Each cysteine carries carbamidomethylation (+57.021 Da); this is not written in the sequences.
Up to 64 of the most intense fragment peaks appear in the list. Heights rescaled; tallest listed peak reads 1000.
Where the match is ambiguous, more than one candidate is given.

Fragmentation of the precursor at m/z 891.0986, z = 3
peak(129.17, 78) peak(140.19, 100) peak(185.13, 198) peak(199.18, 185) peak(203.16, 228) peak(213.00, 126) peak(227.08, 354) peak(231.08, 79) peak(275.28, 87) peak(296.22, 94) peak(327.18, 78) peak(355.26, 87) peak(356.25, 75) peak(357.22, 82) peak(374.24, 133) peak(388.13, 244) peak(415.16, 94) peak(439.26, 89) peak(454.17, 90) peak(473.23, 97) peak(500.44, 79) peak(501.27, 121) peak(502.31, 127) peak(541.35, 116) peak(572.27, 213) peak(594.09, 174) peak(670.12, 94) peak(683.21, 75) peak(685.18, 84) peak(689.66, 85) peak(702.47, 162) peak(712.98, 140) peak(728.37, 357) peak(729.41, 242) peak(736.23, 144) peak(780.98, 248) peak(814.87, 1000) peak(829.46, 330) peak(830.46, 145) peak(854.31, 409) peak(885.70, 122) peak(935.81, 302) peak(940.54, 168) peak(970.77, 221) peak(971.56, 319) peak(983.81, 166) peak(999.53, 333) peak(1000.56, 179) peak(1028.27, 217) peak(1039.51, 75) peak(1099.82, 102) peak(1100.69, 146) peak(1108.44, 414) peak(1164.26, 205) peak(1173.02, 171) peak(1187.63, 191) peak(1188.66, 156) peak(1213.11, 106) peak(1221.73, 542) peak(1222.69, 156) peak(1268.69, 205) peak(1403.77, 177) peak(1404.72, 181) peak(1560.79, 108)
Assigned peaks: nothing assigned
Top candidate: no reliable match

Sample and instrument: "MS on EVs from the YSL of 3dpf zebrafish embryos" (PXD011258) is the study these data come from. The sample was obtained from Danio rerio. The sample: material: extracellular vesicles. Peptides were generated by digestion with trypsin. Instrument = LTQ Orbitrap; fragmentation = HCD. Fragment m/z values are accurate only to about 0.5.